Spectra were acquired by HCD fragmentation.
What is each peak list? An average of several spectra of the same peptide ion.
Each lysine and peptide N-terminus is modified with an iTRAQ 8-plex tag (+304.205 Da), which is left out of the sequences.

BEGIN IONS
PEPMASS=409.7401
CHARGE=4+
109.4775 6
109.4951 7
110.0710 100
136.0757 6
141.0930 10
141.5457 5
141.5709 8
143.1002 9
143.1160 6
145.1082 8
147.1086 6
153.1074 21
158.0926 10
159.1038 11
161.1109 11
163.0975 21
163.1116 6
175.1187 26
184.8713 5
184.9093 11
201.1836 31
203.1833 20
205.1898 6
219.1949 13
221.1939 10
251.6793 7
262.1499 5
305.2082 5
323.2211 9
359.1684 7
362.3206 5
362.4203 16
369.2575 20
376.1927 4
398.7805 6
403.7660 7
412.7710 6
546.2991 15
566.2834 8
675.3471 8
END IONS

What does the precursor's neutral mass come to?
A neutral mass of 1634.931 Da follows from (m/z − 1.00728) × 4.

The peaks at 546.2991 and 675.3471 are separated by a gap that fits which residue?
Observed 129.0480, residue mass 129.0426, matched to glutamate (E).

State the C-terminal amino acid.
Arginine, i.e. R.

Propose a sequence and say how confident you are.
{"KSHEGINSR": "firm, 99%"}

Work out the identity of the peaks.
* 110.0710 = immonium H
* 158.0926 = y1-NH3+
* 175.1187 = y1+
* 262.1499 = y2+
* 305.2082 = whole tag
* 359.1684 = y3-NH3+
* 369.2575 = b1++
* 376.1927 = y3+
* 403.7660 = b2-H2O++
* 412.7710 = b2++
* 546.2991 = y5+
* 675.3471 = y6+

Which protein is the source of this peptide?
Large ribosomal subunit protein eL30z (RPL30A, Q9C8F7), residues 9 to 17 (other genes whose proteins hold it: 2).

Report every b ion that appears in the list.
b1 and b2.